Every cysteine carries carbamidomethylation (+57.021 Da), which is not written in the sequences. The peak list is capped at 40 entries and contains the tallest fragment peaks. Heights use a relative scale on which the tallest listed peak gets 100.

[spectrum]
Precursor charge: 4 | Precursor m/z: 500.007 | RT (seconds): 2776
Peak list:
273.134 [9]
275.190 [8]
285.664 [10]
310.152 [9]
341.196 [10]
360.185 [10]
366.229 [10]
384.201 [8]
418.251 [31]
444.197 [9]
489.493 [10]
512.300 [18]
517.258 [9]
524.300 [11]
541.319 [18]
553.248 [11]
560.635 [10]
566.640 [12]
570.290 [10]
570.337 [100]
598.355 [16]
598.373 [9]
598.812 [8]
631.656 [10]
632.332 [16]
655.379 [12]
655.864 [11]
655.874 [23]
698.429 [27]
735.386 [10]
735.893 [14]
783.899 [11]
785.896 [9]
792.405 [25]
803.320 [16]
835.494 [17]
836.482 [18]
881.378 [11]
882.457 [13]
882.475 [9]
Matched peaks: y5 (570.337), y6 (698.429), y7 (835.494), y7 2+ (418.251), y9 2+ (541.319), y11 2+ (655.379), y12 2+ (735.386), y13 2+ (792.405), b6 (803.320), y13-NH3 2+ (783.899), a2 (273.134), internal-FVH (384.201), internal-FVHK (512.300), y12 2+ isotope (735.893)
Peptide candidates: {"NWLNCDLFVHKPINAR": "near certain"}
Modified residues: only the fixed ones | Calculated mass: 1996.0101 Da | Matched intensity: 52% | Bond coverage: 8 of 15 | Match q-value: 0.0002 | Protein: Response regulator (NEF87_001210, A0ABY6HN35)

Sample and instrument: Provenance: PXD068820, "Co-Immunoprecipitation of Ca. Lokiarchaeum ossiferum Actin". Species of origin: Candidatus Lokiarchaeum ossiferum. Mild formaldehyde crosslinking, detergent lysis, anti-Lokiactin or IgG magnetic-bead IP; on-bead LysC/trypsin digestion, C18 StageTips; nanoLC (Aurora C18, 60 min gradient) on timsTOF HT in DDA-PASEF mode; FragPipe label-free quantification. Proteins were proteolysed with trypsin. MS/MS acquired on timsTOF HT.